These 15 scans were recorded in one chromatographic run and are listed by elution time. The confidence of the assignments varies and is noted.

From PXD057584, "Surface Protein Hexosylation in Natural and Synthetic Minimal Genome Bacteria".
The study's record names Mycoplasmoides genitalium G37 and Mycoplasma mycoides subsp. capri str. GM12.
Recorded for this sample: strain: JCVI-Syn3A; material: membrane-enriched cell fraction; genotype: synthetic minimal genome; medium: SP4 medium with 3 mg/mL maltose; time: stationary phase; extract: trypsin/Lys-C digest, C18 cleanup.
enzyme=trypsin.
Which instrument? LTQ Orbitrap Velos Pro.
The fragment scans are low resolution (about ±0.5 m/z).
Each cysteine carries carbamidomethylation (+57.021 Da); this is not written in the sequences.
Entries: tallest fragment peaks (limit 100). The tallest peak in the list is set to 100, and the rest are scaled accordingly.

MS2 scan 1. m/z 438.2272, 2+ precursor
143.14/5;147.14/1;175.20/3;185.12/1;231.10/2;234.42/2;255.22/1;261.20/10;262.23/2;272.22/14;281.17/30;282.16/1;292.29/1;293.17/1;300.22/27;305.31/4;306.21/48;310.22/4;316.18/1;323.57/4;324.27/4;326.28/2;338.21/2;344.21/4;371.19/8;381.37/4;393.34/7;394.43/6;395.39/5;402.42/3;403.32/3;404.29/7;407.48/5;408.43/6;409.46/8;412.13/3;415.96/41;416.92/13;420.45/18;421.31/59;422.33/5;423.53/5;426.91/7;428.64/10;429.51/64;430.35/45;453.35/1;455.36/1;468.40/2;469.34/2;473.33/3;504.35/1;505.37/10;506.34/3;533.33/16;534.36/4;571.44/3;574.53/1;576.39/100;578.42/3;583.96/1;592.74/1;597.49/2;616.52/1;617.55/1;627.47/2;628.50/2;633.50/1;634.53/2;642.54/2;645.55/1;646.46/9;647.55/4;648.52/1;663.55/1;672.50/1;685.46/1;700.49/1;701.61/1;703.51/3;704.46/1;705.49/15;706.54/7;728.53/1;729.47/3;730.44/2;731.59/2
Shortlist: unknown

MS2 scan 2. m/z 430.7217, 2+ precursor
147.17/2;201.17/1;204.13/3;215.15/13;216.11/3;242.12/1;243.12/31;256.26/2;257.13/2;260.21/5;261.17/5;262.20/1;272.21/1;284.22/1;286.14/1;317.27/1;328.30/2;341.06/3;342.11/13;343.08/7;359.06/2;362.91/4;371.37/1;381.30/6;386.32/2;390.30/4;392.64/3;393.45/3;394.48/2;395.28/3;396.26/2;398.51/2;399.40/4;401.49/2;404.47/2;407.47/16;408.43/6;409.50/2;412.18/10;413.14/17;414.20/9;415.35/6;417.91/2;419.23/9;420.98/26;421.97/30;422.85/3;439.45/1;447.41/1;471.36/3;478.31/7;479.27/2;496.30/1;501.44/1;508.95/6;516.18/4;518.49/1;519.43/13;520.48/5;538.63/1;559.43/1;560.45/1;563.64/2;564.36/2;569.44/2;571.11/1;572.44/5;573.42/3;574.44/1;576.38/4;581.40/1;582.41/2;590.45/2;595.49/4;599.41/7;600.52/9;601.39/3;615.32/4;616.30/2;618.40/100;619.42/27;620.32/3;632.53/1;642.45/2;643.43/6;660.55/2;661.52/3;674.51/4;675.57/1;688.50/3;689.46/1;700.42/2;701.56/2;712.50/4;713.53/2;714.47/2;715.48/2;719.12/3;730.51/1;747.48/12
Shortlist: {"IEVEENK": "highly likely"}
Mass error: +0.2 ppm
Fragment matches:
147.17 → y1
215.15 → a2
243.12 → b2
261.17 → y2
342.11 → b3
390.30 → y3
421.97 → precursor-H2O++
471.36 → b4
519.43 → y4
520.48 → y4 isotope
582.41 → b5-H2O
600.52 → b5 or y5-H2O
618.40 → y5
619.42 → y5 isotope
747.48 → y6

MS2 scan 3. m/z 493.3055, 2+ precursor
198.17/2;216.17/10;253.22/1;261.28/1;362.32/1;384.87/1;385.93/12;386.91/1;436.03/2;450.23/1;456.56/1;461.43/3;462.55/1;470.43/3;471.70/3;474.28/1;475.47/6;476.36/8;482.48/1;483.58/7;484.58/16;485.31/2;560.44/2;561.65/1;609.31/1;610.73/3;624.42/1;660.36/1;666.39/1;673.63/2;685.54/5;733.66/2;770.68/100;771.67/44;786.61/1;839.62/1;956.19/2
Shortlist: {"SKPIVVTNK": "almost certain"}
Mass error: -0.3 ppm
Fragment matches:
198.17 → b2-H2O
216.17 → b2
385.93 → y7++
461.43 → y4
484.58 → precursor-H2O++
770.68 → y7
771.67 → y7 isotope

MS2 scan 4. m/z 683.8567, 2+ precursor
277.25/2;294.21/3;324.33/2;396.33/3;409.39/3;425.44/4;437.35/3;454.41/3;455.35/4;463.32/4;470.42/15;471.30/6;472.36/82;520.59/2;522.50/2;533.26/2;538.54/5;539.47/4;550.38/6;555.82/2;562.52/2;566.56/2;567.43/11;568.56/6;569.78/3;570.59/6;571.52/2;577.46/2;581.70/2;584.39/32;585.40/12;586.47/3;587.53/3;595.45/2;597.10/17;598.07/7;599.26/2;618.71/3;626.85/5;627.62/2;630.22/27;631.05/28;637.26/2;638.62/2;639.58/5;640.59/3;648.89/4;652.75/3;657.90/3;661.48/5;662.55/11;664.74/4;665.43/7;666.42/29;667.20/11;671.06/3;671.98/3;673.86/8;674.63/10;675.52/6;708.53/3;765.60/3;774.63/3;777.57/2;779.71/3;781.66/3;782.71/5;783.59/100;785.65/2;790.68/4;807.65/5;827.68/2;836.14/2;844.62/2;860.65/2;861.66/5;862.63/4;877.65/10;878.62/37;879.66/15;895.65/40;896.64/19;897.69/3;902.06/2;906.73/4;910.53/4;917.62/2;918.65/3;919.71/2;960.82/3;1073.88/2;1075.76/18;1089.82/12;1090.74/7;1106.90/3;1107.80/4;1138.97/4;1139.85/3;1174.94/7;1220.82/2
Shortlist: {"NNNQIPTIPNNK": "highly likely"}
Mass error: -0.9 ppm
Fragment matches:
455.35 → y4-NH3
471.30 → b4
472.36 → y4
567.43 → y5-H2O or b5-NH3
584.39 → b5
585.40 → y5
586.47 → y5 isotope
783.59 → y7
877.65 → b8-H2O
878.62 → b8-NH3 or y8-H2O
895.65 → b8
896.64 → y8
897.69 → y8 isotope
1220.82 → b11

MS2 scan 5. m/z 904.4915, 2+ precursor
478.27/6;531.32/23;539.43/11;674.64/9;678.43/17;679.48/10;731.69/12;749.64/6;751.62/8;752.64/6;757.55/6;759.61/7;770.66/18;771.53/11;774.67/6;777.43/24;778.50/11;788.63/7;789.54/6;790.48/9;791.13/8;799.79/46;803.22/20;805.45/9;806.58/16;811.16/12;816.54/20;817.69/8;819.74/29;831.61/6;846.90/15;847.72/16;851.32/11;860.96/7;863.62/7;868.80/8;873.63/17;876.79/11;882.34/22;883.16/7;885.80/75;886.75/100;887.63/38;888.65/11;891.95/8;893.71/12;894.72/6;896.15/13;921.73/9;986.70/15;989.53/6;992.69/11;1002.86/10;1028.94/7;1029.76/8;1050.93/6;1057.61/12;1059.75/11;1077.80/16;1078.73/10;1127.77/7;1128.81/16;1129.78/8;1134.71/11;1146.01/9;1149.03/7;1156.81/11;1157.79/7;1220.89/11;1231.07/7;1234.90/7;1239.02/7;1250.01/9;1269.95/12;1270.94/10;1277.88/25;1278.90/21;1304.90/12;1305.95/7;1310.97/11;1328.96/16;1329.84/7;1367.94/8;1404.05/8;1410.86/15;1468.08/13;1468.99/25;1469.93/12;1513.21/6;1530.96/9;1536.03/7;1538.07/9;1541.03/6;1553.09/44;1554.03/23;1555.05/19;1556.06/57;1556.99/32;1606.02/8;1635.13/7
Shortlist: {"VRPGEIVAVAGVEGNGQR": "almost certain"}
Mass error: -0.9 ppm
Fragment matches:
531.32 → y5
539.43 → b5
751.62 → b7
759.61 → y7
805.45 → b8-NH3
816.54 → y8
817.69 → y8 isotope
921.73 → b9
986.70 → y10
992.69 → b10
1057.61 → y11
1149.03 → b12
1156.81 → y12
1157.79 → y12 isotope
1269.95 → y13
1270.94 → y13 isotope
1277.88 → b13
1278.90 → b13 isotope
1536.03 → y16-NH3
1553.09 → y16
1554.03 → y16 isotope

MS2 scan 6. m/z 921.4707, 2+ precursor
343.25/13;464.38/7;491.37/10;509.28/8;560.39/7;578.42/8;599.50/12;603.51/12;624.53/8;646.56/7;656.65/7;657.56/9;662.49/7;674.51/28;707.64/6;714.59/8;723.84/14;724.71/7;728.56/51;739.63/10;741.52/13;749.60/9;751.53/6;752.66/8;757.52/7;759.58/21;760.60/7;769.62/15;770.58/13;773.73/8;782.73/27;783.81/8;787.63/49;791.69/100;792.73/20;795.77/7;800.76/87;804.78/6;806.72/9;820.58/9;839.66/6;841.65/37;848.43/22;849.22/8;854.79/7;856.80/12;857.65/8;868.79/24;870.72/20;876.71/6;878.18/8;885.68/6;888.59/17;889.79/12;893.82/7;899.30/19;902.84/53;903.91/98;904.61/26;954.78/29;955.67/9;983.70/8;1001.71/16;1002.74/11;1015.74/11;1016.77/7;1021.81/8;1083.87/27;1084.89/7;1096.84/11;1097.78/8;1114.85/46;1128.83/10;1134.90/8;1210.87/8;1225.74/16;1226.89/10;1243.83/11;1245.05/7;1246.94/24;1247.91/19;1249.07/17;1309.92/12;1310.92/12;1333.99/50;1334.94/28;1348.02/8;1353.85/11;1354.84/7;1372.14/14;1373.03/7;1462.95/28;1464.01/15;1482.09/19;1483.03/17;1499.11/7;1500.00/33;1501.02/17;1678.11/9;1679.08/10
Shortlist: {"EIHESYELLEQQPVK": "almost certain"}
Mass error: +3.3 ppm
Fragment matches:
491.37 → b4-H2O
578.42 → b5-H2O
599.50 → y5
728.56 → y6
741.52 → b6-H2O
759.58 → b6
760.60 → b6 isotope
791.69 → y13-H2O++
800.76 → y13++
841.65 → y7
888.59 → b7
954.78 → y8
955.67 → y8 isotope
983.70 → b8-H2O
1001.71 → b8
1002.74 → b8 isotope
1083.87 → y9
1084.89 → y9 isotope
1096.84 → b9-H2O
1114.85 → b9
1225.74 → b10-H2O
1226.89 → b10-H2O isotope
1243.83 → b10
1246.94 → y10
1247.91 → y10 isotope
1333.99 → y11
1334.94 → y11 isotope
1353.85 → b11-H2O
1462.95 → y12
1464.01 → y12 isotope
1500.00 → b12
1501.02 → b12 isotope
1678.11 → b14-H2O
1679.08 → b14-NH3

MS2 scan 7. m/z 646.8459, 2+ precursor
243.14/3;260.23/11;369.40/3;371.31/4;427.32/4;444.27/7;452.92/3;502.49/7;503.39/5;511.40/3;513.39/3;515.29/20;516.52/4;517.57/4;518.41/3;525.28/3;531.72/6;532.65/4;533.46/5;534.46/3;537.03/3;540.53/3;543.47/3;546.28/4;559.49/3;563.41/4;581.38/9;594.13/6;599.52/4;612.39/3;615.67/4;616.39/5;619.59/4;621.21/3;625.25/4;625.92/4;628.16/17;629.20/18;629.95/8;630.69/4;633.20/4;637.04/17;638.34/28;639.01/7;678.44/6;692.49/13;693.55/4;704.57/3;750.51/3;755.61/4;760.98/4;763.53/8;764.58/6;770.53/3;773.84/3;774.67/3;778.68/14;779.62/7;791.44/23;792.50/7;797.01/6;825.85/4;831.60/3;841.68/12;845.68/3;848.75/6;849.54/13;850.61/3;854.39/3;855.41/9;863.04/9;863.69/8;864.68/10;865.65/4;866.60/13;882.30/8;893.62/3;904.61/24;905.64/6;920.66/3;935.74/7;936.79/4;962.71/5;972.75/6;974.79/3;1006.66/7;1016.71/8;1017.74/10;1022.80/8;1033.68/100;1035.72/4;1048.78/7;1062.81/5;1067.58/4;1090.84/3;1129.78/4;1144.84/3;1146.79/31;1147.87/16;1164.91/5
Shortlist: {"NREDYILELK": "highly likely"}
Mass error: +0.0 ppm
Fragment matches:
260.23 → y2
502.49 → y4
515.29 → b4
615.67 → y5
638.34 → precursor-H2O++
678.44 → b5
763.53 → a6
778.68 → y6
779.62 → y6 isotope
791.44 → b6
792.50 → b6 isotope
893.62 → y7
904.61 → b7
905.64 → b7 isotope
1016.71 → b8-NH3
1022.80 → y8
1033.68 → b8
1129.78 → b9-NH3
1146.79 → b9
1147.87 → b9 isotope

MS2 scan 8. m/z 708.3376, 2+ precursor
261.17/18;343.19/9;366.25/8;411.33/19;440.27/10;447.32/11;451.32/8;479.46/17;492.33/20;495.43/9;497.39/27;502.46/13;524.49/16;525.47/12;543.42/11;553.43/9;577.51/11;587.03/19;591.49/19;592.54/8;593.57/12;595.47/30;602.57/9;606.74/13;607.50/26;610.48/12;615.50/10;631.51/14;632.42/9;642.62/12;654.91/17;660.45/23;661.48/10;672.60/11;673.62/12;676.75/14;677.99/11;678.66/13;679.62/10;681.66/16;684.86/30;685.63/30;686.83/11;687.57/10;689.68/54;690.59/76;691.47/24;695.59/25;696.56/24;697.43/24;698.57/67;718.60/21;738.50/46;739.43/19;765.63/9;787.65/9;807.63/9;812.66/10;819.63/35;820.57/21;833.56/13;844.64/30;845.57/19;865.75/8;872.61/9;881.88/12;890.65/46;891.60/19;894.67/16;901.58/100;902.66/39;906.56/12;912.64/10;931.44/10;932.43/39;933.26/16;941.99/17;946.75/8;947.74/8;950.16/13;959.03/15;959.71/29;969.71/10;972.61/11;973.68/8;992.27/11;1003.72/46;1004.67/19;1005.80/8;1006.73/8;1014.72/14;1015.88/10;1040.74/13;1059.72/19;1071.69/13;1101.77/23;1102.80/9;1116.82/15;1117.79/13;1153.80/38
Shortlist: {"EGQSLYFVETDK": "highly likely"}
Mass error: -0.7 ppm
Fragment matches:
492.33 → y4
497.39 → b5-H2O
591.49 → y5
592.54 → y5 isotope
660.45 → b6-H2O
661.48 → b6-H2O isotope
738.50 → y6
739.43 → y6 isotope
901.58 → y7
902.66 → y7 isotope
906.56 → b8-H2O
1014.72 → y8
1015.88 → y8 isotope
1101.77 → y9
1102.80 → y9 isotope

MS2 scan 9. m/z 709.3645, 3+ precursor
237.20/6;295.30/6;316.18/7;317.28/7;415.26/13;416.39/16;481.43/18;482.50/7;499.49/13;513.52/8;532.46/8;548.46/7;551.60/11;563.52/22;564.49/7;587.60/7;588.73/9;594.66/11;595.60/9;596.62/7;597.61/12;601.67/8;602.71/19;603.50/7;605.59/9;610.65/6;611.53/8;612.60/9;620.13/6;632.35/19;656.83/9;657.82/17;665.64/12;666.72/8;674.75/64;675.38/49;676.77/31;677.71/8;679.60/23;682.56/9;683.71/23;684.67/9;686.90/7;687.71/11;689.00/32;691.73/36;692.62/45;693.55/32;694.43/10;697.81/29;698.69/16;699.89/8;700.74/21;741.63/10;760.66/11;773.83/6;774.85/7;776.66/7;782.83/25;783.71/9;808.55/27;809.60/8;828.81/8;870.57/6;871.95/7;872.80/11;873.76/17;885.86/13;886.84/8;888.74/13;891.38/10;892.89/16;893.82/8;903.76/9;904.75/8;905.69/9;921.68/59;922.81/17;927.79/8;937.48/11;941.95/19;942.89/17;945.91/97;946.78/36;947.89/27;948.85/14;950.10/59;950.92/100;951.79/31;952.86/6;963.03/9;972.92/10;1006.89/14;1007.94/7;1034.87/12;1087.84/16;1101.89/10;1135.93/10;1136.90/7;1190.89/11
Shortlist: no confident match

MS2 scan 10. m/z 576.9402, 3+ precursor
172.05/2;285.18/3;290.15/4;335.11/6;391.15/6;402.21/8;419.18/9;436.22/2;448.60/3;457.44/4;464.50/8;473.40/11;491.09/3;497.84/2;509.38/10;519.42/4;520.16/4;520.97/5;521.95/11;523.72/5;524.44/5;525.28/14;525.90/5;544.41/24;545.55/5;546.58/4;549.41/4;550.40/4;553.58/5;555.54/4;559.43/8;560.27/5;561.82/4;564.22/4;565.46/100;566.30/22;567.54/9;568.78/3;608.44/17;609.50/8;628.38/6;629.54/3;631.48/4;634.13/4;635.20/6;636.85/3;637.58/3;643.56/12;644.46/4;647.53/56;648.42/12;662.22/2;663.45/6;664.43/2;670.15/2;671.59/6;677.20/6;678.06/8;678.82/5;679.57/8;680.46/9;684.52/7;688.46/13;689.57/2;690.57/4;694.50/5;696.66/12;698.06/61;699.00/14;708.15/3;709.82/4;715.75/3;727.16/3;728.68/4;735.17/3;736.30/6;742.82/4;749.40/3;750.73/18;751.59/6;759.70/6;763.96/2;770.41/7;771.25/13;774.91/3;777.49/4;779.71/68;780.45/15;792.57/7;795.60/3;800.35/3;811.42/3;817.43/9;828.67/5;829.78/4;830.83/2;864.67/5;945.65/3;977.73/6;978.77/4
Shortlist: {"GNYTMIFSHYAEAPK": "about even"}
Fragment matches:
419.18 → b4-NH3
436.22 → b4
525.28 → y9++
643.56 → b11++
647.53 → y11++
680.46 → b6
698.06 → y12++
779.71 → y13++

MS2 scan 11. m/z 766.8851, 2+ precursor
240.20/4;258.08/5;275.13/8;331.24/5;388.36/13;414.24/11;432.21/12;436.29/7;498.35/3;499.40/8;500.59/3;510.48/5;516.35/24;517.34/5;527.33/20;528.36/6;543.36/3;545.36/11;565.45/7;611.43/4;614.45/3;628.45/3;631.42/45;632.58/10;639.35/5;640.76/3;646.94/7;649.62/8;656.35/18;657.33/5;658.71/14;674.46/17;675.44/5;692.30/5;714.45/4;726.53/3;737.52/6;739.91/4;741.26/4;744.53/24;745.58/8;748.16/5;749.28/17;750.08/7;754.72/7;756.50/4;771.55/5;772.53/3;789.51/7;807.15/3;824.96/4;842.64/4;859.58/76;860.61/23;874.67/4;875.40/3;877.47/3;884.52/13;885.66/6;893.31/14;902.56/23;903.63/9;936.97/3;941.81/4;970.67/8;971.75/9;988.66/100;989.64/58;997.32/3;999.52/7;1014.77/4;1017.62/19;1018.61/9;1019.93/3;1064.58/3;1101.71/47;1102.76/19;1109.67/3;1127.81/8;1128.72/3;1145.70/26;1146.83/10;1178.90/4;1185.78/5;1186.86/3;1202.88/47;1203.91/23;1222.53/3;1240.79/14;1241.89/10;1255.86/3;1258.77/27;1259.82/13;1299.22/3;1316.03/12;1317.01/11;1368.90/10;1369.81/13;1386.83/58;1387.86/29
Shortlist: no peptide assigned

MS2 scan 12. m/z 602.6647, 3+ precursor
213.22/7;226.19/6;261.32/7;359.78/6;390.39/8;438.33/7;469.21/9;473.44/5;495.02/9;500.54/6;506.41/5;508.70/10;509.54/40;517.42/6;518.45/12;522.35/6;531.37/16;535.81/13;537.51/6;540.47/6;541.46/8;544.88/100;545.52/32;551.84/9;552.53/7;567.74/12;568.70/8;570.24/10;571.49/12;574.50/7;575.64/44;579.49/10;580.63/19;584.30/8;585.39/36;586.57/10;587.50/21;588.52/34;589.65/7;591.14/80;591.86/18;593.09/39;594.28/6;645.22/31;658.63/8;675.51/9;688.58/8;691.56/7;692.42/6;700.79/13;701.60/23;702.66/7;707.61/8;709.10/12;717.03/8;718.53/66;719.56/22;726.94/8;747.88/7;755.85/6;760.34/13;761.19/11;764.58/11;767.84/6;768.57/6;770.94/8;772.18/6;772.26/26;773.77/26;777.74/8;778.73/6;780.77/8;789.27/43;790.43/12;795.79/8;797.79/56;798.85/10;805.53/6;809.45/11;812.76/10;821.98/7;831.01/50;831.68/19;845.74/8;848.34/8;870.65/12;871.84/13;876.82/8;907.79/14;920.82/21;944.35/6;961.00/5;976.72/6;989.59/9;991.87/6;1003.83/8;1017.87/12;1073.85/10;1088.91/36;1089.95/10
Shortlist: {"IVVKPAFDFALSQENK": "highly likely"}
Mass error: -0.0 ppm
Fragment matches:
213.22 → b2
261.32 → y2
390.39 → y3
469.21 → y8++
509.54 → b9++
518.45 → y4
537.51 → b5
544.88 → b10++
645.22 → b12++
709.10 → b13++
718.53 → y6
719.56 → y6 isotope
764.58 → b14-H2O++
773.77 → b14++
797.79 → y14++
870.65 → b8
1017.87 → b9
1088.91 → b10
1089.95 → b10 isotope

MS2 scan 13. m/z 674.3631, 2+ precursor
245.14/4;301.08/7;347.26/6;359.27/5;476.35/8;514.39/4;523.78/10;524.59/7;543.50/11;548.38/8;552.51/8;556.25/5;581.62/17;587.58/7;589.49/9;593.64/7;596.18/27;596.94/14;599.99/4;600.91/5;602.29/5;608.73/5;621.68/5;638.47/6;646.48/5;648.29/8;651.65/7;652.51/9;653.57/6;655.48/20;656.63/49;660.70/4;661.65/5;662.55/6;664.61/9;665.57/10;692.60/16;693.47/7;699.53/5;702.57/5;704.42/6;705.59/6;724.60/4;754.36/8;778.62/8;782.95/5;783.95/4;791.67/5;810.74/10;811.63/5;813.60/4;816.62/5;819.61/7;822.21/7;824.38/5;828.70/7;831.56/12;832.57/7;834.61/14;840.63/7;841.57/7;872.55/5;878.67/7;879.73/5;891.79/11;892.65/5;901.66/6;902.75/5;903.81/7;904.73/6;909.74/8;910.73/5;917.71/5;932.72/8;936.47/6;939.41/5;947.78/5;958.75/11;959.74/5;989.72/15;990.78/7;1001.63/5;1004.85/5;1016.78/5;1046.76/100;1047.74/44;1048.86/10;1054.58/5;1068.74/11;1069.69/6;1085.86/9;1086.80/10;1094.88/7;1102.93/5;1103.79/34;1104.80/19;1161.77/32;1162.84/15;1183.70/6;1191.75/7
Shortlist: {"MLNGTELLESIK": "highly likely"}
Mass error: +0.1 ppm
Fragment matches:
245.14 → b2
347.26 → y3
359.27 → b3
476.35 → y4
552.51 → y10++
589.49 → y5
646.48 → b6
665.57 → precursor-H2O++
702.57 → y6
813.60 → y7-H2O
831.56 → y7
832.57 → y7 isotope
872.55 → b8
932.72 → y8
989.72 → y9
990.78 → y9 isotope
1001.63 → b9
1103.79 → y10
1104.80 → y10 isotope
1183.70 → b11-H2O

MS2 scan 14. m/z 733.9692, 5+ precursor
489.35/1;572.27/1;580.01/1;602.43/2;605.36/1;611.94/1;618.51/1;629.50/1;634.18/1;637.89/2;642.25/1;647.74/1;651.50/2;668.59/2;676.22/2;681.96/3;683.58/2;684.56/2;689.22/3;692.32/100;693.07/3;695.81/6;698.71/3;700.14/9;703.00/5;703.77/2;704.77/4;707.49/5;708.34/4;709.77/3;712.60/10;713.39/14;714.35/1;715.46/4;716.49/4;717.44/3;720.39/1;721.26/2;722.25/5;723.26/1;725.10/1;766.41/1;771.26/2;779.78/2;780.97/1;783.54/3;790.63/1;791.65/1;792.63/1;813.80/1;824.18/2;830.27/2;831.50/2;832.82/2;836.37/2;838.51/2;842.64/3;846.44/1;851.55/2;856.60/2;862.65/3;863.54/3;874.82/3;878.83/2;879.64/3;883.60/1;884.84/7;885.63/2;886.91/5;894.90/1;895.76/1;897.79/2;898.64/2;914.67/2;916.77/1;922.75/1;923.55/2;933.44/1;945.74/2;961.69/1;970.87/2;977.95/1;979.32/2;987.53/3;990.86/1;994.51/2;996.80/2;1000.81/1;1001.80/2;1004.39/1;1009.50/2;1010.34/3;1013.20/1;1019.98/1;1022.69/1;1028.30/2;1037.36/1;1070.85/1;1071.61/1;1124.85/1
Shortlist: no confident match

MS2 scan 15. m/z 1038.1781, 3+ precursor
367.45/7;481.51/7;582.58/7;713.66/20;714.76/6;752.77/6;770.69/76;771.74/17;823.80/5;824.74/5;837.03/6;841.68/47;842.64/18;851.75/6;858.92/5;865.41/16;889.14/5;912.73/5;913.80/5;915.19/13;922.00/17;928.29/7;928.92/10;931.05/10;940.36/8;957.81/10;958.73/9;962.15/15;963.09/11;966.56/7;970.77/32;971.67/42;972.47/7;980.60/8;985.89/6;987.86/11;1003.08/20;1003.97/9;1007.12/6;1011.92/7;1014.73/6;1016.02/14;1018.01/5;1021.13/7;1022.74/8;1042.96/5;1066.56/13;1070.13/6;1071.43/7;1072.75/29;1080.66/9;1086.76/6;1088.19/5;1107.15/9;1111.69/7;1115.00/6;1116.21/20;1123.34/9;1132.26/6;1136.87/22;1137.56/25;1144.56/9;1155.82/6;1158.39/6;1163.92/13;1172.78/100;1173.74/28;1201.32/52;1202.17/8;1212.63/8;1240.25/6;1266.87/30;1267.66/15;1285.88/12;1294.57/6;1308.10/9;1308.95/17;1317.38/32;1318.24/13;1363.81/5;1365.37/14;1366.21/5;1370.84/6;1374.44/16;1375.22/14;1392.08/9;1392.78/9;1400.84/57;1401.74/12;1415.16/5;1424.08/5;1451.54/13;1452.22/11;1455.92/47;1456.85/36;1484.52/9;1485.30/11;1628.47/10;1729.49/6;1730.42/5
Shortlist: {"VITPVFEGLNEKELEEIMAEAGMTNYGK": "more likely than not"}
Fragment matches:
367.45 → y3
481.51 → y4
582.58 → y5
713.66 → y6
714.76 → y6 isotope
770.69 → y7
771.74 → y7 isotope
841.68 → y8
842.64 → y8 isotope
957.81 → y17++
970.77 → y9
1136.87 → b20++
1172.78 → y11
1173.74 → y11 isotope
1285.88 → y12
1308.10 → b24-H2O++